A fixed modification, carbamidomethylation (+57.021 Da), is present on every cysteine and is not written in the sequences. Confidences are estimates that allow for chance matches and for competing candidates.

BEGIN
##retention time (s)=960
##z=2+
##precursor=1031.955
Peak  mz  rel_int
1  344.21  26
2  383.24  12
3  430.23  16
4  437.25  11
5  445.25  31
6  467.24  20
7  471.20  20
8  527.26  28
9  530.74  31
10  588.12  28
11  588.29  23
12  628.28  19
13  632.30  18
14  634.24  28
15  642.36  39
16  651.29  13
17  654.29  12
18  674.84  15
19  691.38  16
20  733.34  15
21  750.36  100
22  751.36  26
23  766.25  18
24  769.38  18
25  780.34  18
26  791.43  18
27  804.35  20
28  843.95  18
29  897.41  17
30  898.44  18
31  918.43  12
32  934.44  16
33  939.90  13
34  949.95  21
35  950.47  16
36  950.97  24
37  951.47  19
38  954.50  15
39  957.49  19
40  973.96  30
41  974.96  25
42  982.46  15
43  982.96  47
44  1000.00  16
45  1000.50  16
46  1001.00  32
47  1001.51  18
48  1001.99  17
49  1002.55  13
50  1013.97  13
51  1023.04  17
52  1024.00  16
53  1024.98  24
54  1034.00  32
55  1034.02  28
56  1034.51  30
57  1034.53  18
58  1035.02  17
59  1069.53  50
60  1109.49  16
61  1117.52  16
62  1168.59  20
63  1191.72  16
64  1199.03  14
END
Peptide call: VPM[Oxidation]ENYFPDYTGGSDINK - very likely
Molecular formula: C91H131N21O32S
Protein: Guanine nucleotide-binding protein alpha-2 subunit (GPA2, P10823)
Taxon: Saccharomyces cerevisiae
Precursor neutral mass: 2061.895 Da
Stretches of unproven order: P2-M3, E4-Y6, T11-K18
Annotated peaks: 791.43 y8, 954.50 y9, 1069.53 y10, 982.46 y17^2, 344.21 b3, 750.36 b6, 897.41 b7, 1109.49 b9, 733.34 b6-NH3, 445.25 a4, 1023.04 p-H2O^2, 751.36 b6 iso1

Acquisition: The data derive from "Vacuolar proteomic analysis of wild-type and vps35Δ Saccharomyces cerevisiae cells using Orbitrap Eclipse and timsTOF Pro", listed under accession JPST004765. The biological source of the sample is Saccharomyces cerevisiae. The sample: strain: BY4741; material: isolated vacuoles; genotype: wild type; time: stationary phase. The proteins had been digested by trypsin. Fragment m/z values are accurate only to about 0.5.